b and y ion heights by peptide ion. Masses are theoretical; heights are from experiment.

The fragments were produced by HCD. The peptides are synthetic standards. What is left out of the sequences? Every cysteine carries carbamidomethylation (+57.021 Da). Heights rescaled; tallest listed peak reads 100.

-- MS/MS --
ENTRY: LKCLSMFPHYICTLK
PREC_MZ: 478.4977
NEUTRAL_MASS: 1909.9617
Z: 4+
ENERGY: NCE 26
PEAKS
147.11(8) = y1
242.19(3) = b2
260.20(3) = y2
301.67(5) = b5 2+
344.52(1) = y8 3+
361.24(2) = y3
367.19(1) = b6 2+
372.19(1) = b9 3+
393.54(2) = y9 3+
399.21(1) = y6 2+
402.22(8) = b3
466.23(1) = y11 3+
467.74(51) = y7 2+
489.25(9) = b8 2+
515.30(5) = b4
516.27(100) = y8 2+
521.28(8) = y4
557.27(3) = y13 3+
557.78(3) = b9 2+
589.80(35) = y9 2+
599.97(38) = y14 3+
602.33(8) = b5
634.36(10) = y5
639.31(2) = b10 2+
655.33(30) = y10 2+
698.84(23) = y11 2+
733.37(10) = b6
755.38(3) = y12 2+
797.42(23) = y6
826.39(2) = b13 2+
835.40(4) = y13 2+
880.44(1) = b7
934.48(8) = y7
1031.53(12) = y8

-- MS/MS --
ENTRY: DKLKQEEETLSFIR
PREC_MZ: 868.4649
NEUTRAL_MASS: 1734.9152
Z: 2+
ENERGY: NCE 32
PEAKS
175.12(44) = y1
244.13(73) = b2
288.20(11) = y2
357.21(85) = b3
435.27(10) = y3
485.31(26) = b4
522.30(29) = y4
613.37(19) = b5
626.31(3) = y10 2+
635.39(17) = y5
690.36(72) = y11 2+
736.44(33) = y6
742.41(10) = b6
746.90(29) = y12 2+
810.95(43) = y13 2+
865.48(41) = y7
871.45(4) = b7
994.52(60) = y8
1000.49(5) = b8
1101.54(3) = b9
1123.56(92) = y9
1214.63(3) = b10
1251.62(100) = y10
1379.72(33) = y11
1492.80(4) = y12

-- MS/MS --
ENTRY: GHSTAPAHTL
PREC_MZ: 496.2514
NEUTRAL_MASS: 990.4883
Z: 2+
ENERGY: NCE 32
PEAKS
132.10(1) = y1
195.09(100) = b2
233.15(12) = y2
276.13(1) = b6 2+
282.12(19) = b3
370.21(16) = y3
380.18(16) = b8 2+
383.17(3) = b4
430.70(8) = b9 2+
441.25(2) = y4
454.20(13) = b5
467.74(3) = y9 2+
538.30(27) = y5
551.26(1) = b6
609.34(7) = y6
622.29(23) = b7
710.38(6) = y7
759.35(2) = b8
797.42(22) = y8

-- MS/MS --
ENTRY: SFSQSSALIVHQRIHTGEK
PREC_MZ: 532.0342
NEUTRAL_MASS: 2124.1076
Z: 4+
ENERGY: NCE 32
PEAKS
147.11(35) = y1
235.11(37) = b2
322.14(5) = b3
369.20(6) = y9 3+
434.22(10) = y4
477.61(6) = y12 3+
484.77(10) = y8 2+
530.30(7) = y14 3+
553.30(41) = y9 2+
559.31(7) = y15 3+
571.28(6) = y5
602.83(52) = y10 2+
624.26(4) = b6
659.37(52) = y11 2+
684.37(4) = y6
715.91(42) = y12 2+
751.43(28) = y13 2+
794.95(37) = y14 2+
838.47(100) = y15 2+
968.53(7) = y8
1204.65(7) = y10